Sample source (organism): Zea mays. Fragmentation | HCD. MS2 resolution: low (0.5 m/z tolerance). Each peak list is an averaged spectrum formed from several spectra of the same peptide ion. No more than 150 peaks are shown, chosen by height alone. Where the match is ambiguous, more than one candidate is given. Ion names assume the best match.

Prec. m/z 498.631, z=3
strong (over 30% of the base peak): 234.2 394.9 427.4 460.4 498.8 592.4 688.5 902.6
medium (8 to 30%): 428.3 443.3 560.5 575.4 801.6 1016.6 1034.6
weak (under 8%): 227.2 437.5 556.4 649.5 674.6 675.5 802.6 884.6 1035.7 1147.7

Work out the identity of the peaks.
427.4 (a4), 234.2 (y2), 460.4 (y4), 394.9 (b7-H2O++), 688.5 (y6), 592.4 (b5), 902.6 (y8), 801.6 (y7), 575.4 (y5), 1034.6 (b9), 1016.6 (b9-H2O), 802.6 (y7 13C), 1035.7 (b9 13C), 675.5 (b6-H2O), 1147.7 (b10), 884.6 (y8-H2O), 674.6 (b12++)

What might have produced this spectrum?
RANIHTLLDLLSK 0.99